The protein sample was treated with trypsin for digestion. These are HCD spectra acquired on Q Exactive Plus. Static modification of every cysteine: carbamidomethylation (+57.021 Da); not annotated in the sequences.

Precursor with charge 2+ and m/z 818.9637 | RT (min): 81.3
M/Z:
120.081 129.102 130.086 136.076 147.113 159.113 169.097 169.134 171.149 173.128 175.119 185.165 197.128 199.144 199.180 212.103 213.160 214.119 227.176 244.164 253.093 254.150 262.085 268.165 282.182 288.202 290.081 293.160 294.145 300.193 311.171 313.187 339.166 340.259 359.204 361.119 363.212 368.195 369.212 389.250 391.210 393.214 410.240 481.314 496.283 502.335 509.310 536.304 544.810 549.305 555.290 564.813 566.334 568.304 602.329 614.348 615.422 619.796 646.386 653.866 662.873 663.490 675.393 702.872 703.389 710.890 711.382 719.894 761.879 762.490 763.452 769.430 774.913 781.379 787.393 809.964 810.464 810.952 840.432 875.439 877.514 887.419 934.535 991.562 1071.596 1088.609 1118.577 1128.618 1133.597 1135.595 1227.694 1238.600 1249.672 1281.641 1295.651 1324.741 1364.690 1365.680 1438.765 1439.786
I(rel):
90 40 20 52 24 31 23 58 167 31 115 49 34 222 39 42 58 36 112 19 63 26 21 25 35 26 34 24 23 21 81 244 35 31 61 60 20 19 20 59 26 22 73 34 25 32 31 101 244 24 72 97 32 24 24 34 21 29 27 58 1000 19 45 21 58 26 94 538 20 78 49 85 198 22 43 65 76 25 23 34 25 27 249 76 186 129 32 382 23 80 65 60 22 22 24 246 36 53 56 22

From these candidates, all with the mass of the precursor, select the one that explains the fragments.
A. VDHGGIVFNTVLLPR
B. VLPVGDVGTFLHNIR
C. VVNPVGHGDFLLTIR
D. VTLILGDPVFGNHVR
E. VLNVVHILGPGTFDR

Final answer: C, VVNPVGHGDFLLTIR.

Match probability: 0.99
Assigned peaks: 120.081 is immonium F; 169.134 is int PV-CO; 171.149 is a2; 175.119 is y1; 197.128 is int PV; 199.144 is b2; 199.180 is int LL-CO; 212.103 is int NP; 214.119 is int VN; 227.176 is int LL; 254.150 is int PVG; 288.202 is y2; 311.171 is int VNP; 313.187 is b3; 368.195 is int NPVG; 389.250 is y3; 391.210 is int PVGH; 393.214 is b4-NH3; 410.240 is b4; 481.314 is a5; 502.335 is y4; 509.310 is b5; 536.304 is y9++; 549.305 is b6-NH3; 564.813 is y10++; 566.334 is b6; 568.304 is b11++; 614.348 is y11++; 615.422 is y5; 653.866 is y12-H2O++; 662.873 is y12++; 675.393 is a7; 703.389 is b7; 710.890 is y13-H2O++; 711.382 is y13-NH3++; 719.894 is y13++; 762.490 is y6; 769.430 is y14++; 809.964 is precursor-H2O++; 810.464 is precursor-H2O++ M+1; 875.439 is b9; 877.514 is y7; 934.535 is y8; 1071.596 is y9; 1128.618 is y10; 1135.595 is b11; 1227.694 is y11; 1324.741 is y12